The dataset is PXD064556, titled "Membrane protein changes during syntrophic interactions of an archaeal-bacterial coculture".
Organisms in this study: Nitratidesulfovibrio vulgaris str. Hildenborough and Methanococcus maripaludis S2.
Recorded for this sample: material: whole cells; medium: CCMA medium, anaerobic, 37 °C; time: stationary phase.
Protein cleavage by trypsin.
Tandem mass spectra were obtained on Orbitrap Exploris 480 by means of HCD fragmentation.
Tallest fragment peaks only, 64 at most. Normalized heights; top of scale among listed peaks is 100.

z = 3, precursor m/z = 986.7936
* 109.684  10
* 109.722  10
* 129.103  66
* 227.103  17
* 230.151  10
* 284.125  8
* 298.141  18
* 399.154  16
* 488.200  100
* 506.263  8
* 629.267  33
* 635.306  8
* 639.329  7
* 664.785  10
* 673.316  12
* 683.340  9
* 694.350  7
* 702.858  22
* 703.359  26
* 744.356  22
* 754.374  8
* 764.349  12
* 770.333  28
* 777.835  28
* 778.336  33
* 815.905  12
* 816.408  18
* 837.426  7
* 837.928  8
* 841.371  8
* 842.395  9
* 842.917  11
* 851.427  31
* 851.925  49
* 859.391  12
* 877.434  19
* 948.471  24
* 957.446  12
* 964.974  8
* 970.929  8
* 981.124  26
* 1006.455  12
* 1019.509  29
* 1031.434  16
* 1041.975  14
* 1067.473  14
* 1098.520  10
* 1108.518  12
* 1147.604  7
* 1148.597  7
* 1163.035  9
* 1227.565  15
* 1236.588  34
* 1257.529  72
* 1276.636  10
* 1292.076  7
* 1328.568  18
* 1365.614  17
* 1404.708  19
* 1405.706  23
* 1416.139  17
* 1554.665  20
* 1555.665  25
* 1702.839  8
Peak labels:
488.200: y5
673.316: y7
744.356: y8
859.391: y9
1031.434: y11
1257.529: y13
629.267: y13++
1328.568: y14
664.785: y14++
1554.665: y16
777.835: y16++
230.151: b2
506.263: b4
635.306: b5
764.349: b6
877.434: b7
948.471: b8
1019.509: b9
1147.604: b10
1404.708: b12
702.858: b12++
815.905: b14++
851.427: b15++
841.371: y9-H2O
694.350: b12-NH3++
842.917: b15-NH3++
1041.975: b19-NH3++
1163.035: b22-H2O++
1227.565: b23-NH3++
981.124: parent-NH3+++
227.103: int(PE)
284.125: int(PEG)
298.141: int(PEA)
399.154: int(PEGD)
703.359: b12++ 13C
778.336: y16++ 13C
816.408: b14++ 13C
851.925: b15++ 13C
1405.706: b12 13C
1555.665: y16 13C
Top hit: KTFEEELAAKEQPEAPEGDDAGKPGEDA 0.99
Theoretical neutral mass: 2957.3414 Da
Precursor error: +5.9 ppm
Taxon: Nitratidesulfovibrio vulgaris
Neutral mass: 2957.359 Da